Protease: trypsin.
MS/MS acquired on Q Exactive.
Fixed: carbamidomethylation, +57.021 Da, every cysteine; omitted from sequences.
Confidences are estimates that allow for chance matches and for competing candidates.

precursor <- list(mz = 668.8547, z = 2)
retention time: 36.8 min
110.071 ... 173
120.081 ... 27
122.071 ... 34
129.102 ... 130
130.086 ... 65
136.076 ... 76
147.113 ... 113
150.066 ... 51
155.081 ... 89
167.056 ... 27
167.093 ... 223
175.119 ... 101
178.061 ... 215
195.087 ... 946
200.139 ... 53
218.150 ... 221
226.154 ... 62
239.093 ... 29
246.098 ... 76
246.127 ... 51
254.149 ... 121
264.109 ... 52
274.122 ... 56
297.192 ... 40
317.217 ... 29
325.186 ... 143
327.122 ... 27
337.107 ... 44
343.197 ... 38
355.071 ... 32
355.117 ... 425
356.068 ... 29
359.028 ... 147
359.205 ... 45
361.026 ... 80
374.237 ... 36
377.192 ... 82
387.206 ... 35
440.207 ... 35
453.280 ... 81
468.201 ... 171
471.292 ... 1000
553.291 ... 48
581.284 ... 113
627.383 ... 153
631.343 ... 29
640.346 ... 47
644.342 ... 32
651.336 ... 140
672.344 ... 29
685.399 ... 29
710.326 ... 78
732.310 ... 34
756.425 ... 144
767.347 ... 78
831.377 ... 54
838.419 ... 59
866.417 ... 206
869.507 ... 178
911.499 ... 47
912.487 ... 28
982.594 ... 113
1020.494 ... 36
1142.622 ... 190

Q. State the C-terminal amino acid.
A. K (lysine).

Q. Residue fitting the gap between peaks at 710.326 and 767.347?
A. The peaks are 57.021 apart, matching glycine (G) with residue mass 57.021.

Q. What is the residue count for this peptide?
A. Residues: 13.

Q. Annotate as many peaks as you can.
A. 147.113 [y1+], 218.150 [y2+], 317.217 [y3+], 374.237 [y4+], 471.292 [y5+], 627.383 [y7+], 756.425 [y8+], 869.507 [y9+], 982.594 [y10+], 1142.622 [y11+], 640.346 [y12++], 195.087 [b2+], 355.117 [b3+], 468.201 [b4+], 581.284 [b5+], 710.326 [b6+], 767.347 [b7+], 866.417 [b8+], 1020.494 [b10+], 129.102 [y1-H2O+], 130.086 [y1-NH3+], 200.139 [y2-H2O+], 631.343 [y12-H2O++], 337.107 [b3-H2O+], 167.093 [a2+], 327.122 [a3+], 440.207 [a4+], 553.291 [a5+], 838.419 [a8+], 155.081 [int PG], 246.127 [int CL-CO], 254.149 [int GVP], 274.122 [int CL], 325.186 [int PGVA], 387.206 [int CLL], 110.071 [immonium H]

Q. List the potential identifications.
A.
1. GHCLLEGVPGVAK (prob. 99%)

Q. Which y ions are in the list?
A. y1, y2, y3, y4, y5, y7, y8, y9, y10, y11 and y12.

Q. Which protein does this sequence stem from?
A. Probable transcriptional regulatory protein (FRAAL2159, Q0RNS8), residues 51 to 63.